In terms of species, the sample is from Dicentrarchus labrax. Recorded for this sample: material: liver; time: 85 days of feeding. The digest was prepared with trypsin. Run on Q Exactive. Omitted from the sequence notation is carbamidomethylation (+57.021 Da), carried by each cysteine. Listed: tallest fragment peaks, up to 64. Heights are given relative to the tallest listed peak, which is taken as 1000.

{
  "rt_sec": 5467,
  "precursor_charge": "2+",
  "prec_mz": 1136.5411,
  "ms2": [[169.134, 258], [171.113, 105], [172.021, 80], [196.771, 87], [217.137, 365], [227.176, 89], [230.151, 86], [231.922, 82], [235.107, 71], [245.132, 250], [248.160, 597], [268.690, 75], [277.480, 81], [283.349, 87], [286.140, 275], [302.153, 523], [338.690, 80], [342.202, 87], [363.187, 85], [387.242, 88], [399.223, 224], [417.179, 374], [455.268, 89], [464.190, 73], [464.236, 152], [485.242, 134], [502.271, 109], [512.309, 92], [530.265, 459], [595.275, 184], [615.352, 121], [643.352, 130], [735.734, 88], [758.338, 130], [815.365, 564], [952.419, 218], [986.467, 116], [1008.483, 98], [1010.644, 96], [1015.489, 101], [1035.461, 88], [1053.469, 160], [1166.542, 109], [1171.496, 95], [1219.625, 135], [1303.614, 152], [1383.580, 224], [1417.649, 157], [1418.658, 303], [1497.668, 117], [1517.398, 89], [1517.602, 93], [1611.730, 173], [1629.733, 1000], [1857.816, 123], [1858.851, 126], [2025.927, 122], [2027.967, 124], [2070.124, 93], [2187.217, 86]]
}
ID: IMGLDLPDGGHLTHGYMTDTK [0.99]
Molecular formula: C98H154N26O32S2
Theoretical neutral mass: 2271.0664 Da
Mass error: +0.6 ppm
Matched intensity: 68%
Backbone bonds with an ion: 15 of 20
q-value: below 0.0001
From protein: glycine hydroxymethyltransferase (LOC127377667, A0A8C4H5R4)
Species: Dicentrarchus labrax
Measured neutral mass: 2271.068 Da
Matched peaks:
ion	m/z
internal-GL	171.113
a2	217.137
y2-H2O	230.151
b2	245.132
y2	248.160
internal-GLD	286.140
b3	302.153
internal-LDL	342.202
y3	363.187
internal-GLDL	399.223
internal-MGLD	417.179
internal-PDGGH	464.190
y4	464.236
a5	502.271
b5	530.265
y5	595.275
a6	615.352
b6	643.352
y6	758.338
y7	815.365
y8	952.419
y9-H2O	1035.461
y9	1053.469
y10	1166.542
b12	1219.625
y11	1303.614
y13	1417.649
y15-H2O	1611.730
y15	1629.733
y19	2027.967